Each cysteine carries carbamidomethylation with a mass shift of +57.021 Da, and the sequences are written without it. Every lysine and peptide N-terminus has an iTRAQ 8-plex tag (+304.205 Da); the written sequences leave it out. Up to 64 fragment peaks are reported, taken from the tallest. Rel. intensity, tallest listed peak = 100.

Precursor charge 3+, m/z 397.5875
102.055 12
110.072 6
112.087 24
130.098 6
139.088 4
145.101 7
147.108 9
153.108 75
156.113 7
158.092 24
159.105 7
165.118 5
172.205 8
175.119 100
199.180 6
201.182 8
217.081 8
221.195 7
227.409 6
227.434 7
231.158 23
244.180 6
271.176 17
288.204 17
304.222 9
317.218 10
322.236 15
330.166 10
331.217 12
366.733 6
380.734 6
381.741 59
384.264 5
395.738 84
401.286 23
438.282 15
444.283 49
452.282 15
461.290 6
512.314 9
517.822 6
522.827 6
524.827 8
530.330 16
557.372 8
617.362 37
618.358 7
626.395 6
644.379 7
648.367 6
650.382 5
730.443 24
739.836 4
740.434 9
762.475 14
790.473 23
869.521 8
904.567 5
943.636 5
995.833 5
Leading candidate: RLSELLR (very strong)
Mods: only the fixed ones
Calculated monoisotopic mass: 1189.7450 Da
Precursor mass error: -3.6 ppm
Cleavages seen: 6 of 6
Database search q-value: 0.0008
Precursor neutral mass: 1189.741 Da
Annotated peaks: 175.119 -> y1; 288.204 -> y2; 401.286 -> y3; 530.330 -> y4; 617.362 -> y5; 730.443 -> y6; 231.158 -> b1^2; 331.217 -> b3^2; 790.473 -> b4; 395.738 -> b4^2; 452.282 -> b5^2; 158.092 -> y1-NH3; 271.176 -> y2-NH3; 384.264 -> y3-NH3; 512.314 -> y4-H2O; 557.372 -> b2-NH3; 762.475 -> a4; 217.081 -> internal SE; 330.166 -> internal LSE; 102.055 -> E immonium; 112.087 -> R-NH3 immonium

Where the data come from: In terms of species, the sample is from Capra hircus. Sample details: strain: Anhui white goat; material: ovary; itraq mix: prepubertal and pubertal ovaries. Protease used: trypsin. Acquisition was done on Q Exactive HF.